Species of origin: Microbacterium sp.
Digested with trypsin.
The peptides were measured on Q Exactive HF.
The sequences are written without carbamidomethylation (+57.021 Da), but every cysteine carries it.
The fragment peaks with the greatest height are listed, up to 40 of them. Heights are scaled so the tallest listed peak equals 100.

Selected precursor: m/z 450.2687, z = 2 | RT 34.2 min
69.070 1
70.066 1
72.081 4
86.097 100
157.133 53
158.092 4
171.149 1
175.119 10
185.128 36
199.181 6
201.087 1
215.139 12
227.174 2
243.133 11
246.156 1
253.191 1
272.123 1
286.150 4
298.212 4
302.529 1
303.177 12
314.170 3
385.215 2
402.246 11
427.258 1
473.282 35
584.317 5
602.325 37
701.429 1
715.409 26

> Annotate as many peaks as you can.
175.119 y1 +R | 246.156 y2 +A | 303.177 y3 +G | 402.246 y4 +V | 473.282 y5 +A | 602.325 y6 +E | 715.409 y7 +I | 185.128 b2 +AL | 298.212 b3 +I | 427.258 b4 +E | 158.092 y1-NH3 | 286.150 y3-NH3 | 385.215 y4-NH3 | 584.317 y6-H2O | 157.133 a2 | 199.181 internal-LI-CO | 201.087 internal-EA | 215.139 internal-IE-CO | 227.174 internal-LI | 243.133 internal-IE | 314.170 internal-IEA | 72.081 imm V | 86.097 imm L/I

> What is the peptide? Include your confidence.
  ALIEAVGAR - 0.99